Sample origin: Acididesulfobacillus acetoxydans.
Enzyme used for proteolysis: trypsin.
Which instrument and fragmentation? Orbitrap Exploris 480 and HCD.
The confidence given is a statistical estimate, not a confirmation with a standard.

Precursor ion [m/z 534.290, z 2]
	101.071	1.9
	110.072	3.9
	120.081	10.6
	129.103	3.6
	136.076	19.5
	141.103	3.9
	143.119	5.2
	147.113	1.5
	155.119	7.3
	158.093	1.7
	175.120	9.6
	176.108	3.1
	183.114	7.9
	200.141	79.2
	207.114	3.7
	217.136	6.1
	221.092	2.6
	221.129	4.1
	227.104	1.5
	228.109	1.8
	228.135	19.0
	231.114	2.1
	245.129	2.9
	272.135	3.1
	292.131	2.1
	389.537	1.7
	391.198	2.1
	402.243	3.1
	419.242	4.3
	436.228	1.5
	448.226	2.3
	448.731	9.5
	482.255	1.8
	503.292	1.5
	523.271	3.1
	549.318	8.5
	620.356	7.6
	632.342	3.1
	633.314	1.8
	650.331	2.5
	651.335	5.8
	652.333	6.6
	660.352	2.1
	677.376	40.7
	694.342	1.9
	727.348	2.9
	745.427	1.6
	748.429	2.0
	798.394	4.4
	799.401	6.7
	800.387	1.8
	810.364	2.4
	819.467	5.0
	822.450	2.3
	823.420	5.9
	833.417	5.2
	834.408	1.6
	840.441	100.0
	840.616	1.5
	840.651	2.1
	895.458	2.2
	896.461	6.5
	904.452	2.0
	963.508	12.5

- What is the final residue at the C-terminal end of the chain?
  Residue: arginine (R).

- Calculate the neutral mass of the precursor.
  1066.565 Da, calculated as (m/z − 1.00728) × 2.

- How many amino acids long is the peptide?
  The peptide has 9 residues.

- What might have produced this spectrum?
  NIYGAFLNR
P(correct): 0.99

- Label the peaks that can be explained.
  120.081: imm(F)
136.076: imm(Y)
158.093: y1-NH3
175.120: y1
200.141: a2
221.092: int(YG)
228.135: b2
272.135: y2-NH3
292.131: int(YGA)
391.198: b3
402.243: y3
448.226: b4
549.318: y4
620.356: y5
660.352: y6-NH3
677.376: y6
823.420: y7-NH3
840.441: y7

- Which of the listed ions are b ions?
  b2, b3 and b4.

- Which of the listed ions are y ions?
  y1, y3, y4, y5, y6 and y7.

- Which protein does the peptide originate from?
  Bacterial periplasmic spermidine/putrescine-binding protein (DEACI_2782, A0A8S0Y4X4), residues 123 to 131.

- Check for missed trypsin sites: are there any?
  Missed sites: 0.